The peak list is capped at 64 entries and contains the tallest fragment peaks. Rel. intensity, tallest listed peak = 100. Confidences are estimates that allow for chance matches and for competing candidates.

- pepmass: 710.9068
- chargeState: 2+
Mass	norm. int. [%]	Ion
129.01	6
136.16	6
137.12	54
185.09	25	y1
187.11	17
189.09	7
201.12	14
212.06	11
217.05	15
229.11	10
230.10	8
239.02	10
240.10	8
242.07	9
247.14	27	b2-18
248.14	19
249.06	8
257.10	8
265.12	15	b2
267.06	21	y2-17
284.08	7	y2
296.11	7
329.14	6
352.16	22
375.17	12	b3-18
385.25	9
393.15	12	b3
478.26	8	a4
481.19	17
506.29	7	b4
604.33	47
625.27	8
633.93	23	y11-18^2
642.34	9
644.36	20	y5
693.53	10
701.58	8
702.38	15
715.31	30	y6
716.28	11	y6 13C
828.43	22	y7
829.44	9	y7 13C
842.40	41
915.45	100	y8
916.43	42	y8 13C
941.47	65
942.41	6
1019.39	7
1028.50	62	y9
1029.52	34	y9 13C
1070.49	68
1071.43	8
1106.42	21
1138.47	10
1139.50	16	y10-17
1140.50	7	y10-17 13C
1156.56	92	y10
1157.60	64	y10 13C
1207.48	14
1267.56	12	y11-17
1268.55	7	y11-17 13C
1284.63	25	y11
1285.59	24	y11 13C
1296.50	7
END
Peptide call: K(+8)QQISLATQMVR(+10), probability 0.99
PTMs: a heavy SILAC label on K1 and a heavy SILAC label on R12
Monoisotopic mass: 1419.7987 Da
Precursor mass error: +0.3 ppm
Share of listed intensity explained: 54%
Species: Homo sapiens
Precursor neutral mass: 1419.799 Da

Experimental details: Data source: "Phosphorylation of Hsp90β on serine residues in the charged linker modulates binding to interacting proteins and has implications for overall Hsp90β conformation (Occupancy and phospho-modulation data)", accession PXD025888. organism=Homo sapiens. The mass spectrometer used for acquisition was Orbitrap Fusion. Fragment tolerance: 0.5 m/z.